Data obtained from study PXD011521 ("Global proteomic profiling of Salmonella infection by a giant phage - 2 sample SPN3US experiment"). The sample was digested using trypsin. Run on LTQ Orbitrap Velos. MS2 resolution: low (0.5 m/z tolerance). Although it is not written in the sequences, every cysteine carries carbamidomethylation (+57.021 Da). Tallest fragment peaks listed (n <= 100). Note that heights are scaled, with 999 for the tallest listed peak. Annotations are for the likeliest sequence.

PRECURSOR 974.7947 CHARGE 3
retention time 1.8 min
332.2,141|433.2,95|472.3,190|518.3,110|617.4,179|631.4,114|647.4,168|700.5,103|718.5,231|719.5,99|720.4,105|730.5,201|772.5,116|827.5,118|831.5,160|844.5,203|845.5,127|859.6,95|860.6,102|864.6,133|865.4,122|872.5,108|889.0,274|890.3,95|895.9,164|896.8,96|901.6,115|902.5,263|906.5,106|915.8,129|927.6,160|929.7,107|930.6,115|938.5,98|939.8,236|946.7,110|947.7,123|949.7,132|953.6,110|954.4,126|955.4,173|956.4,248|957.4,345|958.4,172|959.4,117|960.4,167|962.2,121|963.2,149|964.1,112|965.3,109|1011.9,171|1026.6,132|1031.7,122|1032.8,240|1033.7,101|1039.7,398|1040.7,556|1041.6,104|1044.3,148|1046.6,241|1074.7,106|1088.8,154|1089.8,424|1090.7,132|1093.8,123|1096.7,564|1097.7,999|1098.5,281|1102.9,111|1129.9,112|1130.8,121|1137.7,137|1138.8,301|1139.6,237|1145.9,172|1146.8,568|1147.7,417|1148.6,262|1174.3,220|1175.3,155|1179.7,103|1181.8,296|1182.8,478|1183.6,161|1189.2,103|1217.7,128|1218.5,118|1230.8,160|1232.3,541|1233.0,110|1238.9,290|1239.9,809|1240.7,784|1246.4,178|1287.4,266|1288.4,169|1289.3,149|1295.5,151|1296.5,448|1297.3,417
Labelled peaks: y4 (472.3) | y16^2 (946.7) | y18^2 (1039.7) | y19^2 (1096.7) | y20^2 (1146.8) | y22^2 (1239.9) | y23^2 (1296.5) | b3 (332.2) | b7 (730.5) | b9 (902.5) | b10 (1031.7) | b18^2 (947.7) | b8-H2O (827.5) | b6 or y16^3 (631.4)
Likeliest peptide: FAIIDAVN(deam)GEEYLSGLAECFHLPEAR, less likely